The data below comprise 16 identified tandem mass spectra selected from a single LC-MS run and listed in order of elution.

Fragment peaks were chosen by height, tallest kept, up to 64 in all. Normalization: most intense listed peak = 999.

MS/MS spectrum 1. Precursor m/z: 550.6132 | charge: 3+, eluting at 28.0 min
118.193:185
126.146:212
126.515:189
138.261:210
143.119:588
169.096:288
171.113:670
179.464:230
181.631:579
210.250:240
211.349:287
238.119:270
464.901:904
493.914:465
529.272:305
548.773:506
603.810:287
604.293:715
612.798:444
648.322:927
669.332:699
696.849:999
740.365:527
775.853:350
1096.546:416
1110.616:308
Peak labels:
a2: 143.12
internal PA: 169.10
b2: 171.11
y12^3: 464.90
y13^3: 493.91
y9^2: 548.77
y10-NH3^2: 604.29
y10^2: 612.80
y11^2: 648.32
y5: 669.33
y12^2: 696.85
y13^2: 740.37
y9: 1096.55
Rank 1: VASPAQAQEVHDELR
Match probability: 90%
Modified residues: none
Backbone bonds with an ion: 6 of 14
Species: Arabidopsis thaliana
Residues the ladder does not order: V1-A2, A7-V10, H11-R15

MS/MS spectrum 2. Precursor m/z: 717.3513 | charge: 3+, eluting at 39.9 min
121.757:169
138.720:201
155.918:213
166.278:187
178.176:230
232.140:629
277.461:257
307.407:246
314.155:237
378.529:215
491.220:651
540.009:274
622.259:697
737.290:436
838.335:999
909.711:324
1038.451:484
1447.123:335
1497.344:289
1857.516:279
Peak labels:
y2: 232.14
y5: 491.22
y6: 622.26
y7: 737.29
y8: 838.34
y10: 1038.45
Rank 1: IKEQLNAESVTVTDMSGDGR
Match probability: 90%
Modified residues: none
Backbone bonds with an ion: 6 of 19
Species: Arabidopsis thaliana
Residues the ladder does not order: I1-V10, T11-V12, S16-D18, G19-R20

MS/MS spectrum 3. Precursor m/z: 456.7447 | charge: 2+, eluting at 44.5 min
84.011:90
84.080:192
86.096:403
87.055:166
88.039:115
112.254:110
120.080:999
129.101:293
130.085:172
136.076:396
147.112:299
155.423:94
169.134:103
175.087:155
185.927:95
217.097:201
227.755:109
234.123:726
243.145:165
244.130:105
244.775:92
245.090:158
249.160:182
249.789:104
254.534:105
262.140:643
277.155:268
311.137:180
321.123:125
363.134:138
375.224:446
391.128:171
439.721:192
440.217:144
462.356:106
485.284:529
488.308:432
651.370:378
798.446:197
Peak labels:
Imm-K-NH3: 84.08
Imm-L/I: 86.10
a1: 87.06
Imm-D: 88.04
Imm-F: 120.08
y1-H2O: 129.10
y1-NH3: 130.09
Imm-Y: 136.08
y1: 147.11
a2: 234.12
y2-H2O: 244.13
b2-NH3: 245.09
internal YL-CO: 249.16
y2: 262.14
internal YL: 277.16
internal FY: 311.14
y3: 375.22
y4: 488.31
y5: 651.37
y6: 798.45
Rank 1: NFYLIDK
Match probability: 99%
Modified residues: none
Backbone bonds with an ion: 6 of 6
Residues the ladder does not order: none

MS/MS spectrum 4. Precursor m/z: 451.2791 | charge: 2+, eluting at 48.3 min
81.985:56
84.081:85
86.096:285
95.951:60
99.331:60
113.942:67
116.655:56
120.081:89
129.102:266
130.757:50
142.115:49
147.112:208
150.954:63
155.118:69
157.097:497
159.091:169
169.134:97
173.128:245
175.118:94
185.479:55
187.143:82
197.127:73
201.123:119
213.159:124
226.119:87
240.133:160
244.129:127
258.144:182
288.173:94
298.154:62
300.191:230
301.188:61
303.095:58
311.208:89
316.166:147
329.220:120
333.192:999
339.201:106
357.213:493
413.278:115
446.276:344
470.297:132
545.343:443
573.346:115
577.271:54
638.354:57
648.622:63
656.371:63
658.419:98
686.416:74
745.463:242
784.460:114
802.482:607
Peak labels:
Imm-K-NH3: 84.08
Imm-L/I: 86.10
a2: 129.10
y1: 147.11
b2: 157.10
Imm-W: 159.09
internal SI-CO: 173.13
internal SI: 201.12
internal IV: 213.16
b3-H2O: 226.12
internal GSI-H2O: 240.13
b3: 244.13
internal GSI: 258.14
internal SIV: 300.19
y2-NH3: 316.17
a4: 329.22
y2: 333.19
b4-H2O: 339.20
b4: 357.21
internal SIVI: 413.28
y3: 446.28
y4: 545.34
y6: 745.46
y7: 802.48
Rank 1: VGSIVIWK
Match probability: 99%
Modified residues: none
Backbone bonds with an ion: 7 of 7
Species: Arabidopsis thaliana
Residues the ladder does not order: none

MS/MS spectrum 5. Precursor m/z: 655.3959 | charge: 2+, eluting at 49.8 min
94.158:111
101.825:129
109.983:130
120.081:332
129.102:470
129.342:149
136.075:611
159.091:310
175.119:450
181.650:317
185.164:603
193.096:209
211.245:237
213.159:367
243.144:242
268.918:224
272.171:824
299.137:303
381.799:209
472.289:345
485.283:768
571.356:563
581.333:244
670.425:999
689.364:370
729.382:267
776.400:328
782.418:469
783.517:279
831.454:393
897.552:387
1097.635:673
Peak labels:
y1: 175.12
a2: 185.16
b2: 213.16
y4: 472.29
y5: 571.36
y6: 670.43
y7: 783.52
y8: 897.55
y10: 1097.64
Rank 1: VIEANIVVPVTR
Match probability: 99%
Modified residues: none
Backbone bonds with an ion: 7 of 11
Species: Arabidopsis thaliana
Residues the ladder does not order: V1-I2, E3-A4, P9-T11

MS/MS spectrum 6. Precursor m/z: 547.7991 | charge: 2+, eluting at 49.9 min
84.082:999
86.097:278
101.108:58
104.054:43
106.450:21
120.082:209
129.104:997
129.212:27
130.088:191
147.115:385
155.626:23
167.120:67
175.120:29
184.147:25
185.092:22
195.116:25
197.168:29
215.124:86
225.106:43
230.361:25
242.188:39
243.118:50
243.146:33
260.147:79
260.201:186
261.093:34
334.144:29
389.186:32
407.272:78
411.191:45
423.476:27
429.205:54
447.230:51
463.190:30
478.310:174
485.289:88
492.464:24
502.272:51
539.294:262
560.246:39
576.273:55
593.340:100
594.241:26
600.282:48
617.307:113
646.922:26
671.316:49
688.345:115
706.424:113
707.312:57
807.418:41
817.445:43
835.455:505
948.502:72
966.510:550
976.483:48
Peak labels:
Imm-K-NH3: 84.08
Imm-L/I: 86.10
a1: 101.11
Imm-M: 104.05
Imm-F: 120.08
y1-H2O: 129.10
y1-NH3: 130.09
y1: 147.12
y2-H2O: 242.19
b2-NH3: 243.12
b2: 260.15
y2: 260.20
internal ME: 261.09
internal DAF: 334.14
y3: 407.27
internal ELDA: 429.21
internal LDAF: 447.23
y4: 478.31
b4: 502.27
precursor-NH3^2: 539.29
y5: 593.34
b5-NH3: 600.28
b5: 617.31
b6-NH3: 671.32
b6: 688.35
y6: 706.42
b8: 948.50
y8: 966.51
Rank 1: KMELDAFLK
Match probability: 99%
Modified residues: none
Backbone bonds with an ion: 8 of 8
Species: Arabidopsis thaliana
Residues the ladder does not order: none

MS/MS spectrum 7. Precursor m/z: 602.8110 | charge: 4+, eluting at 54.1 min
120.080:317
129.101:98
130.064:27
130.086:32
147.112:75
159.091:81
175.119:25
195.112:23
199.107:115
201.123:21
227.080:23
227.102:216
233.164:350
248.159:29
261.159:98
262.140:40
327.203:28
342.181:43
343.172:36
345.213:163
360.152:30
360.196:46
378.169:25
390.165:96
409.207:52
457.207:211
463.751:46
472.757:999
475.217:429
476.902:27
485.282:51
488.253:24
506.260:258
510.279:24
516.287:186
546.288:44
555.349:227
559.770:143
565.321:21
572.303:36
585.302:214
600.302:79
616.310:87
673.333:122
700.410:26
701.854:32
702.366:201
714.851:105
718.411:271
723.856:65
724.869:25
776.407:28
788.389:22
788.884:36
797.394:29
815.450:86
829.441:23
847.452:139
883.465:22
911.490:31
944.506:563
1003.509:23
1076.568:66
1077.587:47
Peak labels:
Imm-F: 120.08
Imm-W: 159.09
y1: 175.12
y3-NH3: 343.17
y3: 360.20
y5: 516.29
b10^2: 559.77
b5: 565.32
b11^2: 616.31
b12^2: 673.33
b13-H2O^2: 714.85
b13^2: 723.86
b14-H2O^2: 788.39
b14-NH3^2: 788.88
b14^2: 797.39
y7: 815.45
b9: 1003.51
Rank 1: RLTGHHETADINTFLWGVANR
Match probability: 99%
Modified residues: none
Backbone bonds with an ion: 10 of 20
Residues the ladder does not order: R1-H5, H6-A9, L15-W16, G17-V18, A19-N20

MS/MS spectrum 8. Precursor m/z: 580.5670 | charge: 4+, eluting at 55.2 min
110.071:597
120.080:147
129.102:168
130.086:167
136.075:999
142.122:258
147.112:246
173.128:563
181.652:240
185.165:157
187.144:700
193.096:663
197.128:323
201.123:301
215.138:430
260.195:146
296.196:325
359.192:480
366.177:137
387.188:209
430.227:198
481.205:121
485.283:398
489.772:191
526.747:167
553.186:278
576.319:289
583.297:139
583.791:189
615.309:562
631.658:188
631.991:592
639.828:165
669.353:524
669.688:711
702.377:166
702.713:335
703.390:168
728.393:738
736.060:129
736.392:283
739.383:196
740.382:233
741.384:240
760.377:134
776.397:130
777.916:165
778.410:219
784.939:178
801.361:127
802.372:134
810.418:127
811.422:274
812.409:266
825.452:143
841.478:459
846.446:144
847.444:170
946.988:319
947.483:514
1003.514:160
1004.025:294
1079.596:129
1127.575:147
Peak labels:
Imm-H: 110.07
Imm-F: 120.08
y1-H2O: 129.10
y1-NH3: 130.09
y1: 147.11
internal TV-CO: 173.13
a2: 187.14
b2-H2O: 197.13
internal TV: 201.12
b2: 215.14
b3-H2O: 296.20
y3: 359.19
y4: 430.23
y9^2: 489.77
y6: 615.31
y19^3: 631.66
y20^3: 669.35
y20^3 13C: 669.69
y21^3: 702.38
y21^3 13C: 702.71
y7: 728.39
y22^3: 736.06
y22^3 13C: 736.39
y15^2: 777.92
y8: 841.48
y16^2: 846.45
y19^2: 946.99
y19^2 13C: 947.48
y20^2: 1003.51
Rank 1: ITVLGGSHGGFLTTHLIGQAPDK
Match probability: 99%
Modified residues: none
Backbone bonds with an ion: 13 of 22
Residues the ladder does not order: G5-S7, G9-T14, G18-Q19, P21-D22

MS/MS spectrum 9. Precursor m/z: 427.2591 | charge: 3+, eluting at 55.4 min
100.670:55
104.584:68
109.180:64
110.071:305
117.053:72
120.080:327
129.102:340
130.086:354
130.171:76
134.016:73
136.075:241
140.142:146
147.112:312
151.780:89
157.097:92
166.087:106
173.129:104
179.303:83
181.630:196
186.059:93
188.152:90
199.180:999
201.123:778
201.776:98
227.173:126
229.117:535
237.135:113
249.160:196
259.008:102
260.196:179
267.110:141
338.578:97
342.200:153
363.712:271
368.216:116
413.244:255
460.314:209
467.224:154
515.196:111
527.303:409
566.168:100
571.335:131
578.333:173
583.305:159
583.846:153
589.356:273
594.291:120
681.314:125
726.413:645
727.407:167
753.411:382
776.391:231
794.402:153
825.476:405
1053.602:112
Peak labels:
Imm-H: 110.07
y1-H2O: 129.10
y1-NH3: 130.09
y1: 147.11
internal SL-CO: 173.13
a2: 199.18
internal SL: 201.12
b2: 227.17
internal ID: 229.12
internal VH: 237.14
y2: 260.20
internal HE: 267.11
b3: 342.20
y6^2: 363.71
y7^2: 413.24
y4: 460.31
internal HESL: 467.22
y9^2: 527.30
y5-H2O: 571.34
y10^2: 583.85
y5: 589.36
y6: 726.41
y7: 825.48
y9: 1053.60
Rank 1: LIDIVHESLLK
Match probability: 99%
Modified residues: none
Backbone bonds with an ion: 9 of 10
Residues the ladder does not order: S8-L9

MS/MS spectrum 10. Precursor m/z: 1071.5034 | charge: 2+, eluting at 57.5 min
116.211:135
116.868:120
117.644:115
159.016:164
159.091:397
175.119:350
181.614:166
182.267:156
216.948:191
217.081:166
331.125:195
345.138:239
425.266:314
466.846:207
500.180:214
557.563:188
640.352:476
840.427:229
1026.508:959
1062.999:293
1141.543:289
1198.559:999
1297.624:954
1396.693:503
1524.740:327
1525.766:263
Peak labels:
Imm-W: 159.09
y1: 175.12
internal DT: 217.08
internal SGAD: 331.13
internal DTQ: 345.14
y3: 425.27
y5: 640.35
y7: 840.43
y8: 1026.51
precursor-NH3^2: 1063.00
y9: 1141.54
y10: 1198.56
y11: 1297.62
y12: 1396.69
y13: 1524.74
Rank 1: WSGADTQVVGDWAESQLHR
Match probability: 99%
Modified residues: none
Backbone bonds with an ion: 10 of 18
Residues the ladder does not order: W1-T6, A13-E14, S15-Q16, L17-H18

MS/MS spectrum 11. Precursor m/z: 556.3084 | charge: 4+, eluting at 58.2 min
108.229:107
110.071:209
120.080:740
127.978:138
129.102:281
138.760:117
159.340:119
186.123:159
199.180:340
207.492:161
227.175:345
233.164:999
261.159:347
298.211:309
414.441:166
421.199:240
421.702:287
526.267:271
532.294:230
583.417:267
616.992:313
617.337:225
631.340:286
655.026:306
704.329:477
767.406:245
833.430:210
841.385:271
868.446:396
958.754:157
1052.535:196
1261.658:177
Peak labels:
Imm-H: 110.07
Imm-F: 120.08
internal GK: 186.12
internal IL-CO: 199.18
internal IL: 227.18
a2: 233.16
b2: 261.16
internal LLA: 298.21
y8^2: 421.20
y10^2: 526.27
y18^3: 616.99
y12^2: 631.34
y7: 704.33
y15^2: 767.41
y8: 841.39
y17^2: 868.45
y12: 1261.66
Rank 1: FILLAMSGKPLPIHGDGSNVR
Match probability: 90%
Modified residues: none
Backbone bonds with an ion: 8 of 20
Species: Arabidopsis thaliana
Residues the ladder does not order: F1-I2, A5-M6, S7-K9, P10-L11, P12-I13, G15-R21

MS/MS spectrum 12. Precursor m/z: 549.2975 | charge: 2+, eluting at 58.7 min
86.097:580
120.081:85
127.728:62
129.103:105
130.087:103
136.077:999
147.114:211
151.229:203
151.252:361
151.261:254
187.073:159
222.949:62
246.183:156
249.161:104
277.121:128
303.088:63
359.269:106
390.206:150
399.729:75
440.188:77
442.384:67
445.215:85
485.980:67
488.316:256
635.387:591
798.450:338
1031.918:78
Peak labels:
Imm-L/I: 86.10
Imm-F: 120.08
y1-H2O: 129.10
y1-NH3: 130.09
Imm-Y: 136.08
y1: 147.11
b2: 187.07
y2: 246.18
internal FE: 277.12
y3: 359.27
internal FEI: 390.21
y6^2: 399.73
internal YFE: 440.19
b4-H2O: 445.22
y4: 488.32
y5: 635.39
y6: 798.45
Rank 1: EGLYFEIVK
Match probability: 99%
Modified residues: none
Backbone bonds with an ion: 7 of 8
Residues the ladder does not order: E1-G2

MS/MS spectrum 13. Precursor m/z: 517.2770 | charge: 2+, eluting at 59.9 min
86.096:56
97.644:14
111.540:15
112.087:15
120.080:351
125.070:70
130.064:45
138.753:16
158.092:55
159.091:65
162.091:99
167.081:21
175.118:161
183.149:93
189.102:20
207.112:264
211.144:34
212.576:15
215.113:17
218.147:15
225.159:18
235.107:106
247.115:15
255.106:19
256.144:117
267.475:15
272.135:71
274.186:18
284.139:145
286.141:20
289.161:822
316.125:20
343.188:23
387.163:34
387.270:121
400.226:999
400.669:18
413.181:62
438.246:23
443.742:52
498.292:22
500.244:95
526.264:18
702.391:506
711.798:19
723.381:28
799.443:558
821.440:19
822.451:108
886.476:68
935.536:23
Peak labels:
Imm-L/I: 86.10
Imm-R-NH3: 112.09
Imm-F: 120.08
y1-NH3: 158.09
Imm-W: 159.09
y1: 175.12
a2: 207.11
b2: 235.11
internal PW-CO: 256.14
y2: 274.19
internal PW: 284.14
y5-NH3^2: 343.19
y3: 387.27
y6^2: 400.23
internal PWE: 413.18
y7^2: 443.74
internal PWEI: 526.26
y5: 702.39
y6: 799.44
y7: 886.48
Rank 1: FSPWEIVR
Match probability: 99%
Modified residues: none
Backbone bonds with an ion: 6 of 7
Residues the ladder does not order: W4-E5

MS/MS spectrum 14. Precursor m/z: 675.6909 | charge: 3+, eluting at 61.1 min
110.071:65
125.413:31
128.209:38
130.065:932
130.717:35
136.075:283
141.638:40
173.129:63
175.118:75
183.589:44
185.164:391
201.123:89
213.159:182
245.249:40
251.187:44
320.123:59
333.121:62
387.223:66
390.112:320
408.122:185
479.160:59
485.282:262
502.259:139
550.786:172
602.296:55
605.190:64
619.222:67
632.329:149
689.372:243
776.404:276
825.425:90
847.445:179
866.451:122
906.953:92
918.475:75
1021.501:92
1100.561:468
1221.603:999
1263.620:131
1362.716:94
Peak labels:
Imm-H: 110.07
Imm-Y: 136.08
y1: 175.12
a2: 185.16
b2: 213.16
internal SSIV: 387.22
y8^2: 502.26
y9^2: 550.79
y14^2: 825.43
y7: 866.45
y15^2: 906.95
y9: 1100.56
y10: 1263.62
Rank 1: VLYSSIVYPHNYGFIPR
Match probability: 99%
Modified residues: none
Backbone bonds with an ion: 7 of 16
Species: Arabidopsis thaliana
Residues the ladder does not order: V1-L2, S4-V7, N11-P16

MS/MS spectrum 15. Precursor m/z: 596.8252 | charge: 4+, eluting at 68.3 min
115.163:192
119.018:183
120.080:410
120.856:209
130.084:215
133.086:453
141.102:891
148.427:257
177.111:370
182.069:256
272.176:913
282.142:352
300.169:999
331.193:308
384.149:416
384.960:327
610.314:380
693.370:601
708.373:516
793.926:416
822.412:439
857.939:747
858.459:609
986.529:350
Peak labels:
Imm-F: 120.08
y1-NH3: 130.08
a2: 272.18
b2: 300.17
y3: 331.19
y10^2: 610.31
y6: 693.37
y12^2: 708.37
y7: 822.41
y15^2: 857.94
y18^2: 986.53
Rank 1: IWIGTVEGLPVHFIEPQHPSK
Match probability: 90%
Modified residues: none
Backbone bonds with an ion: 8 of 20
Residues the ladder does not order: I1-W2, G4-V6, E7-L9, P10-V11, H12-I14, P16-H18, P19-K21

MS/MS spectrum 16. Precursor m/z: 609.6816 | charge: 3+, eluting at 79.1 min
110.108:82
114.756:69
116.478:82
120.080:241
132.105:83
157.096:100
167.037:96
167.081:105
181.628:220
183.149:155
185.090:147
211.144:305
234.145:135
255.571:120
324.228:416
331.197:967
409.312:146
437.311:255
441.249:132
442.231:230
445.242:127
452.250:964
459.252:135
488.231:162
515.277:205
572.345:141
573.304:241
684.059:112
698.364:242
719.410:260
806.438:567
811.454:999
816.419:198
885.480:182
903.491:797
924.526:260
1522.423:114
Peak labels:
Imm-F: 120.08
y3-H2O^2: 157.10
internal PS-H2O: 167.08
a2: 183.15
internal PS: 185.09
b2: 211.14
y2: 234.15
b3: 324.23
y3: 331.20
b4: 437.31
y4-H2O: 441.25
y4-NH3: 442.23
internal LPSF: 445.24
y8^2: 452.25
y4: 459.25
internal PSFLQ: 573.30
y6: 719.41
y7: 806.44
b8: 811.45
y8-H2O: 885.48
y8: 903.49
Rank 1: LPLITTGDLPSFLQPSK
Match probability: 99%
Modified residues: none
Backbone bonds with an ion: 10 of 16
Residues the ladder does not order: L1-P2, T5-D8, F12-L13, S16-K17

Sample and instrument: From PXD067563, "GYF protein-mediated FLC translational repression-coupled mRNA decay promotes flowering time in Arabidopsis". The sample derives from Arabidopsis thaliana. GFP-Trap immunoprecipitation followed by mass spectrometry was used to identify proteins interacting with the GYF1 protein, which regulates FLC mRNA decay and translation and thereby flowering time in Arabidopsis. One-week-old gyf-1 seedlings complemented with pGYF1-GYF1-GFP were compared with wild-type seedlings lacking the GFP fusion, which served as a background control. The sample: material: seedlings; time: 1 week old; genotype: gyf-1 complemented with pGYF1-GYF1-GFP; treatment: GFP-Trap pull-down; extract: GFP-Trap immunoprecipitate, on-bead digest. The sample was digested using trypsin. Mass spectrometer Orbitrap Eclipse, fragmentation HCD.